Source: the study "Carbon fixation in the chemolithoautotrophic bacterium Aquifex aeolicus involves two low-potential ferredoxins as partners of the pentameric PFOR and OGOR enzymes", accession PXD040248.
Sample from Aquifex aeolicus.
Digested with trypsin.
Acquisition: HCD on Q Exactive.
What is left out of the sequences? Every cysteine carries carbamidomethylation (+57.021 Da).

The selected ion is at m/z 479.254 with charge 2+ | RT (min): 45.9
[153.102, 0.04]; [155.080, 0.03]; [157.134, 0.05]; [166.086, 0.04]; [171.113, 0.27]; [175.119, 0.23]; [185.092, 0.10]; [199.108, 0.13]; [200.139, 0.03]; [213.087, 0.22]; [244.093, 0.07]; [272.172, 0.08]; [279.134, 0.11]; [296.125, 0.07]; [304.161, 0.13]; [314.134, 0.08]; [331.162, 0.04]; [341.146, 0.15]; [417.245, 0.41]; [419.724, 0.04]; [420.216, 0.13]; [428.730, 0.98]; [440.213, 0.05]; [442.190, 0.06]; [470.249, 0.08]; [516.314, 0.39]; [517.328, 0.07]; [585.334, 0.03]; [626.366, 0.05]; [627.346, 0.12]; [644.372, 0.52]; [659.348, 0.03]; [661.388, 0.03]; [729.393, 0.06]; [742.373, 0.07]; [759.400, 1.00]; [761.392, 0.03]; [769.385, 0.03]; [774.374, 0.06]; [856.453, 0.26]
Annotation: a2 at 171.113, y1 at 175.119, int(PD-CO) at 185.092, b2 at 199.108, int(PD) at 213.087, int(DQ) at 244.093, b3-H2O at 296.125, y2 at 304.161, b3 at 314.134, int(PDQ) at 341.146, y3 at 417.245, y7-H2O 2+ at 419.724, y7-NH3 2+ at 420.216, y7 2+ at 428.730, int(PDQV) at 440.213, b4 at 442.190, precursor-H2O 2+ at 470.249, y4 at 516.314, y5-H2O at 626.366, y5-NH3 at 627.346, y5 at 644.372, y6-NH3 at 742.373, y6 at 759.400, y7 at 856.453
Call: TPDQVLER
Assignment confidence: very strong, 99%
Mods: none
Cleavages seen: 7 of 7
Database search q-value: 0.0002
Source protein: 2-isopropylmalate synthase (leuA, O67862)
Taxon: Aquifex aeolicus
Neutral mass: 956.493 Da
Cleavage: one end was not made by the enzyme